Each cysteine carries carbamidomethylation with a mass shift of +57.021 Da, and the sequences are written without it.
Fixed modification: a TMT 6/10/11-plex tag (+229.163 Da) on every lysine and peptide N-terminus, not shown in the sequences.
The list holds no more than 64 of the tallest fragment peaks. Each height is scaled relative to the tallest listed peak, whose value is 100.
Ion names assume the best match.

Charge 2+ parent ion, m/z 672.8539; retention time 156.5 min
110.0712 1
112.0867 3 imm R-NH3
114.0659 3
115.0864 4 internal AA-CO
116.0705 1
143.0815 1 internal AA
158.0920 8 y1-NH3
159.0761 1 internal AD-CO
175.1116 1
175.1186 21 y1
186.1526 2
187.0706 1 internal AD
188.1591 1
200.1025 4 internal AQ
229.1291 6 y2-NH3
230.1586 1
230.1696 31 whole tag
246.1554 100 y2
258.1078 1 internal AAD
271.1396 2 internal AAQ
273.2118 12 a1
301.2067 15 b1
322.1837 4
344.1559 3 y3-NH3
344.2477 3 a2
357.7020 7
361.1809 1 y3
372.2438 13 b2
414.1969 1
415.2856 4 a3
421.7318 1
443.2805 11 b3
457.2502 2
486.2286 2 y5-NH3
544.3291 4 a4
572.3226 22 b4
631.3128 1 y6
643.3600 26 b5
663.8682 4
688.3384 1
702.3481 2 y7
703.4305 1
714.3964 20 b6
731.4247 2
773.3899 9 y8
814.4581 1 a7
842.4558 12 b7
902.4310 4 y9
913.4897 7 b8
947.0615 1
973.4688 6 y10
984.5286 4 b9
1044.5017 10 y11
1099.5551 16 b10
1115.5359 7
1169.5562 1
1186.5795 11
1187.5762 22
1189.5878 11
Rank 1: AAAEAAQAADAR
Match confidence: 99%
Bonds covered: 11 of 11 | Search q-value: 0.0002 | Protein match: Peptidase S9 prolyl oligopeptidase catalytic domain-containing protein (CHLRE_16g676500v5, A0A2K3CVC6) | Order taken from the database: none

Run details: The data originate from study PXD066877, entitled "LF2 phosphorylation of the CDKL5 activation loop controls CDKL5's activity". Sampled organism(s): Chlamydomonas reinhardtii. Proteolytic enzyme: trypsin. Ions fragmented via HCD.